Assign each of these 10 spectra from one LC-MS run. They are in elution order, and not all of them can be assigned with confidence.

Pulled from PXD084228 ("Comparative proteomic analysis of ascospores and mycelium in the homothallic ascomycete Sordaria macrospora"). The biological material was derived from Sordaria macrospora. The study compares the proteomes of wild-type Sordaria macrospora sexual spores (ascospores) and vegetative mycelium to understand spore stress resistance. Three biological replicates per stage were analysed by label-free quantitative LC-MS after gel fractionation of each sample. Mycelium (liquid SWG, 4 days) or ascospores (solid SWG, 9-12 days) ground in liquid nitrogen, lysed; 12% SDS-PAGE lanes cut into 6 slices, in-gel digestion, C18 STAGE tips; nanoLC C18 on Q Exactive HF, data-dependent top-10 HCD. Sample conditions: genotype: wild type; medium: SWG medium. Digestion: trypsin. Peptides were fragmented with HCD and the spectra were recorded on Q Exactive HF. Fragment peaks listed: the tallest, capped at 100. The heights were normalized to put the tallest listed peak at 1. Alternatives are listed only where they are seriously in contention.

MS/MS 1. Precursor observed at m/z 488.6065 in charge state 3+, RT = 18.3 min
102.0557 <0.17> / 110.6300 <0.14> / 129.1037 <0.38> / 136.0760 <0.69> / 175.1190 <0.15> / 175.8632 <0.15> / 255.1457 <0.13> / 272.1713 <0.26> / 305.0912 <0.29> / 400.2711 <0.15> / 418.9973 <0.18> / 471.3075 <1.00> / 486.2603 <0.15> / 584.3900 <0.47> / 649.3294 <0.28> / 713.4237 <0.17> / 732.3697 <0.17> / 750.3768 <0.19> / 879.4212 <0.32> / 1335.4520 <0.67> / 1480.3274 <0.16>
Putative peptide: LRESYTELAKPR as its M+1 isotope (confidence 99%)
Matched intensity: 69%
What each peak is: imm E at 102.06, imm Y at 136.08, y1+ at 175.12, y2-NH3+ at 255.15, y2+ at 272.17, y3+ at 400.27, y4+ at 471.31, b4+ at 486.26, y5+ at 584.39, b5+ at 649.33, y6+ at 713.42, b6-H2O+ at 732.37, b6+ at 750.38, b7+ at 879.42

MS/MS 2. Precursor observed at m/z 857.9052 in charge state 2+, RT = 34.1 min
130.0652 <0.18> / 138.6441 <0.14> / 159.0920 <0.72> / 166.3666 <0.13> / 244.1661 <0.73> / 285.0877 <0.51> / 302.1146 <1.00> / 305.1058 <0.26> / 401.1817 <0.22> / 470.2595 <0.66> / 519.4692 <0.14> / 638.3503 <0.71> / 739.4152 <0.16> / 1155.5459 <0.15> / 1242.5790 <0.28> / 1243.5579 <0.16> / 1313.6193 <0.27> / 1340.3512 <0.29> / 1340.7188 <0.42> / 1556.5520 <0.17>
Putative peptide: WDVASTEDATPAPEPK as its M+1 isotope (confidence 90%)
Matched intensity: 65%
What each peak is: imm W at 159.09, y2+ at 244.17, b2+ at 302.11, b3+ at 401.18, y4+ at 470.26, y6+ at 638.35, y11+ at 1155.55, y12+ at 1242.58, y13+ at 1313.62

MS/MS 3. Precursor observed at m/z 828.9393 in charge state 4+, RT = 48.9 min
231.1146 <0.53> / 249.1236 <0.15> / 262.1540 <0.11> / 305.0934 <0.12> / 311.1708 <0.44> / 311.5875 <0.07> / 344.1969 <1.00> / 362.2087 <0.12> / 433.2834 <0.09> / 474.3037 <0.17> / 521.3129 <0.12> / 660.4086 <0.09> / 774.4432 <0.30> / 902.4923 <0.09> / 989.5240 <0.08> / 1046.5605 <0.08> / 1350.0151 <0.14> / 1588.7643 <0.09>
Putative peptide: FTLVPVNPLPAAQHHTPSDAATGSQNSVLVSR as its M+1 isotope (confidence 85%)
Matched intensity: 86%
What each peak is: b2-H2O+ at 231.11, b2+ at 249.12, y2+ at 262.15, int. PVN at 311.17, b3-H2O+ at 344.20, b3+ at 362.21, y4+ at 474.30, y6+ at 660.41, y7+ at 774.44, y8+ at 902.49, y9+ at 989.52, y10+ at 1046.56, y16+ at 1588.76

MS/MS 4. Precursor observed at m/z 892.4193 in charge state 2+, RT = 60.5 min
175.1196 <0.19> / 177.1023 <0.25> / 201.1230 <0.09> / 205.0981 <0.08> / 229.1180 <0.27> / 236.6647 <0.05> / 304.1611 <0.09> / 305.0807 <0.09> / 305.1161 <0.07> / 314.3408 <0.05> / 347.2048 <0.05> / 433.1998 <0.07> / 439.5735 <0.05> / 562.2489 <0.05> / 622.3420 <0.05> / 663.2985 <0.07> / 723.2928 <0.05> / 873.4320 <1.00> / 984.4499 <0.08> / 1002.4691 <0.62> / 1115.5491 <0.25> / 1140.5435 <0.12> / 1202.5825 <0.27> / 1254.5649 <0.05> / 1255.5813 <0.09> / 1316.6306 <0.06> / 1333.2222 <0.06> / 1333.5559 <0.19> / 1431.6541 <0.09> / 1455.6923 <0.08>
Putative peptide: GFFDNSIEPLTEEER as its M+1 isotope (confidence 99%)
Matched intensity: 71%
What each peak is: y1+ at 175.12, a2+ at 177.10, int. SI at 201.12, b2+ at 205.10, y2+ at 304.16, y3+ at 433.20, y4+ at 562.25, y5+ at 663.30, y7+ at 873.43, y8-H2O+ at 984.45, y8+ at 1002.47, y9+ at 1115.55, y10+ at 1202.58, y11+ at 1316.63, y12+ at 1431.65

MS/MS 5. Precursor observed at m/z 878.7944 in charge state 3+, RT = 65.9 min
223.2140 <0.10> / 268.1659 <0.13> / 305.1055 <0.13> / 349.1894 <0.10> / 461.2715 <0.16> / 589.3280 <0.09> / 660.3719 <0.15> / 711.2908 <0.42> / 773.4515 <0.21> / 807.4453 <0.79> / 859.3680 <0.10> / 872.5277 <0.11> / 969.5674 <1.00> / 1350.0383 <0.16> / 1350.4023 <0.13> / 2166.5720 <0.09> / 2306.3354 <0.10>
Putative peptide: KAVDVFFPPEASNDFPVAIQVSQK as its M+1 isotope (confidence 85%)
Matched intensity: 67%
What each peak is: int. PVA at 268.17, y4+ at 461.27, y5+ at 589.33, b6+ at 660.37, y7+ at 773.45, b7+ at 807.45, y8+ at 872.53, y9+ at 969.57

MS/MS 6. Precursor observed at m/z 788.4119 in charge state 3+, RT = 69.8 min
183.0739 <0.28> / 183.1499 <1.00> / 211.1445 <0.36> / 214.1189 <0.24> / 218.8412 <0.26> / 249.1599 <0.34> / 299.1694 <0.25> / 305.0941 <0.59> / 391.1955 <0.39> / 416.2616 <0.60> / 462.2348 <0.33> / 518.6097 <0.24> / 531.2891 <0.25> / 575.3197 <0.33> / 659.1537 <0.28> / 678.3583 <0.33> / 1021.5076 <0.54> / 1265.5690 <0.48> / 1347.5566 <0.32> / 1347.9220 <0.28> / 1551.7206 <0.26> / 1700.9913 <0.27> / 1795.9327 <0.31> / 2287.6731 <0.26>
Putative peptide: LYNALLPIAQDESQQFDIQR as its M+1 isotope (confidence 90%)
Matched intensity: 59%
What each peak is: int. LP-CO at 183.15, int. LP at 211.14, a2+ at 249.16, int. NAL at 299.17, b3+ at 391.20, y3+ at 416.26, b4+ at 462.23, y4+ at 531.29, b5+ at 575.32, y5+ at 678.36, y8+ at 1021.51, y10+ at 1265.57

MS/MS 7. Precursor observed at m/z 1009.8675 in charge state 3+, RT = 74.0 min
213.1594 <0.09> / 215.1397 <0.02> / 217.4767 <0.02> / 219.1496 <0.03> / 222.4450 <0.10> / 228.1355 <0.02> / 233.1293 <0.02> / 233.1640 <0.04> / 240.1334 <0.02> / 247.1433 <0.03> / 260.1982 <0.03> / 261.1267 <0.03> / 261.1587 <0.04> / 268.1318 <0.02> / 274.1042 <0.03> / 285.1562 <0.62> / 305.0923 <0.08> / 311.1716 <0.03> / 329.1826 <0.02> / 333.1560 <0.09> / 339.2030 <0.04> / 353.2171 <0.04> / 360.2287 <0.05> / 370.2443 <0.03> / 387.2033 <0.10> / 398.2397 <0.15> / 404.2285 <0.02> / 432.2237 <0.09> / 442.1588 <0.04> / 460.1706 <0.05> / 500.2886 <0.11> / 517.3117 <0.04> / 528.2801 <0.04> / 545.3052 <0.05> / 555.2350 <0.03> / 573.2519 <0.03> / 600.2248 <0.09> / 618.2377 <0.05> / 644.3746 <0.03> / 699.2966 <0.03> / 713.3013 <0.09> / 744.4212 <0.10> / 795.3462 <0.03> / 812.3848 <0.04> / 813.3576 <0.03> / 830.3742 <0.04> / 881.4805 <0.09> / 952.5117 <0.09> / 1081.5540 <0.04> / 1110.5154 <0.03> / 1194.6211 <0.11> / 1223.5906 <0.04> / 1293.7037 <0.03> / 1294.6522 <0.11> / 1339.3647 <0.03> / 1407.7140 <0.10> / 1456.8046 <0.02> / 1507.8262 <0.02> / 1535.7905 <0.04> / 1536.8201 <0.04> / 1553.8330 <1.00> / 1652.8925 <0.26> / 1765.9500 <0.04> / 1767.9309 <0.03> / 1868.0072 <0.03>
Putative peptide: GQVLFVSADENTIVPYVLEAHGNELAIK as its M+1 isotope (confidence 90%) / GQVLFVSADEN[+0.9840]TIVPYVLEAHGNELAIK (confidence 10%)
A deamidated peptide is hard to tell from a heavier isotope of the unmodified one.
Matched intensity: 63%
What each peak is (best match): int. VL at 213.16, int. TI at 215.14, int. FV-CO at 219.15, int. QV at 228.14, int. LF-CO at 233.16, int. FV at 247.14, y2+ at 260.20, int. LF at 261.16, b3-NH3+ at 268.13, int. SAD at 274.10, b3+ at 285.16, int. NTI-H2O at 311.17, int. NTI at 329.18, int. VLF at 360.23, a4+ at 370.24, b4+ at 398.24, a5+ at 517.31, b5-NH3+ at 528.28, b5+ at 545.31, b6+ at 644.37, y7+ at 744.42, y8+ at 881.48, y9+ at 952.51, y10+ at 1081.55, y12+ at 1293.70, y13+ at 1456.80, y14-NH3+ at 1536.82, y14+ at 1553.83, y15+ at 1652.89, y16+ at 1765.95

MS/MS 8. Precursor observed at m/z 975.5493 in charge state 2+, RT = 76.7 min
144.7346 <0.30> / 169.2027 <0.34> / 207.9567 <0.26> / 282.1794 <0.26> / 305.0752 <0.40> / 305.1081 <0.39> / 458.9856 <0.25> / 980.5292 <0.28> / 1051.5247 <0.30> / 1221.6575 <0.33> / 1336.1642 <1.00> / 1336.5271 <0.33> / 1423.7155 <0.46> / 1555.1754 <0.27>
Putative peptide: VLSLISDGLAVGLNYATSR as its M+1 isotope (confidence 60%)
What each peak is: b3-H2O+ at 282.18, y9+ at 980.53, y12+ at 1221.66, y14+ at 1423.72

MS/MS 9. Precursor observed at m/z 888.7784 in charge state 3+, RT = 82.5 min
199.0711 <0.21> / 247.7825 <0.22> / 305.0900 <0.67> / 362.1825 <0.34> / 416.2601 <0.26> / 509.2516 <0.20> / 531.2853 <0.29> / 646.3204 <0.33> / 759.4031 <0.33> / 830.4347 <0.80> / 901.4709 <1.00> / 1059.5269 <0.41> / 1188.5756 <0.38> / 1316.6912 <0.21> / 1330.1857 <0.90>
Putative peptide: GGAGFFPFAPGGLEGIESAAALDDQLR as its M+1 isotope (confidence 90%)
Matched intensity: 58%
What each peak is: y3+ at 416.26, y4+ at 531.29, y5+ at 646.32, y6+ at 759.40, y7+ at 830.43, y8+ at 901.47, y10+ at 1059.53, y11+ at 1188.58

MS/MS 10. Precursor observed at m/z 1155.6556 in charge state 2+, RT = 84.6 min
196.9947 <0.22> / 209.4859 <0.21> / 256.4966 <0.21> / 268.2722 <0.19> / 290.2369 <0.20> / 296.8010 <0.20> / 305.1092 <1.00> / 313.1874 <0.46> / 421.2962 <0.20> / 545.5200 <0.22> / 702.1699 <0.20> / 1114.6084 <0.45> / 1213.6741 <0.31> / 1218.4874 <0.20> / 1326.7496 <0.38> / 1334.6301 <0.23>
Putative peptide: LAQIC[+57.0215]GLNLIVDAEQLQALVK as its M+1 isotope (confidence 60%)
What each peak is: b3+ at 313.19, y10+ at 1114.61, y11+ at 1213.67, y12+ at 1326.75